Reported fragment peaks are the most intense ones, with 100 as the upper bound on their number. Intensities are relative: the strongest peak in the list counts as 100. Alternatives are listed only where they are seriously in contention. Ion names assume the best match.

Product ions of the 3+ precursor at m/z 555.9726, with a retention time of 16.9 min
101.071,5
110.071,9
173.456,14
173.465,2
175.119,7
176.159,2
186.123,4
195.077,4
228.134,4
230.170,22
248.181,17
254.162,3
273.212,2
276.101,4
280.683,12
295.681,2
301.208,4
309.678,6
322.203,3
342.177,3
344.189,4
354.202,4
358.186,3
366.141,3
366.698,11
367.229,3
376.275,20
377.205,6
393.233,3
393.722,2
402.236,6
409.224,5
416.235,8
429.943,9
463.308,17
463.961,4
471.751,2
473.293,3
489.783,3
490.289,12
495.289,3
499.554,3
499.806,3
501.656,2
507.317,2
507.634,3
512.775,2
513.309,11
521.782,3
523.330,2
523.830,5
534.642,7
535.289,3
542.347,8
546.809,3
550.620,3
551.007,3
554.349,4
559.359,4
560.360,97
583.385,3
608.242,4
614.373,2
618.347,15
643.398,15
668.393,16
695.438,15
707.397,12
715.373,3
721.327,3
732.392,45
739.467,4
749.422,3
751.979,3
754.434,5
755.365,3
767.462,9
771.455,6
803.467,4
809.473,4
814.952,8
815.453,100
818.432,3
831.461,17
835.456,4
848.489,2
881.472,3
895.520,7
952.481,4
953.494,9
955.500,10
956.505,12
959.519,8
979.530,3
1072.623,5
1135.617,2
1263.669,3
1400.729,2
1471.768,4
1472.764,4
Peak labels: immonium Q at 101.071 | intact tag at 230.170 | y3^2 at 280.683 | y4-64^2 at 322.203 | int QNV at 342.177 | y4^2 at 354.202 | y1 at 376.275 | b1 at 377.205 | y5-18^2 at 409.224 | y2 at 463.308 | b2 at 490.289 | precursor-64^3 at 534.642 | y3-18 at 542.347 | b3-64 at 554.349 | y3 at 560.360 | b3 at 618.347 | y4-64 at 643.398 | b4-64 at 668.393 | y4 at 707.397 | b4 at 732.392 | b5-64 at 767.462 | y5-64 at 771.455 | a5 at 803.467 | y5-17 at 818.432 | b5 at 831.461 | y5 at 835.456 | b6-64 at 895.520 | b6 at 959.519
Suggested sequence: (tmt)-M(ox)LQNVQM(ox)PSK(tmt) 0.99
PTMs: a TMT 6/10/11-plex tag on the N-terminus, oxidation on M1, oxidation on M7 and a TMT 6/10/11-plex tag on K10 | Monoisotopic mass: 1664.8995 Da | Backbone bonds with an ion: 9 of 9 | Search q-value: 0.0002 | Source protein: Dipeptidyl peptidase 4 (DPP4, P27487) | Position in protein: 503-512 | Observed mass: 1664.896 Da | Stretches of unproven order: none

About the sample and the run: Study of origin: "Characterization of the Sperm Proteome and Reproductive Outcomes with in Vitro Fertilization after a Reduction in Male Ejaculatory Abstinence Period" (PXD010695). The material is from Homo sapiens. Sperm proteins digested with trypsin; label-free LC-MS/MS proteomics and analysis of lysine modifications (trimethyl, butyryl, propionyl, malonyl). The proteins underwent trypsin digestion. Data were collected with HCD fragmentation on Orbitrap Fusion.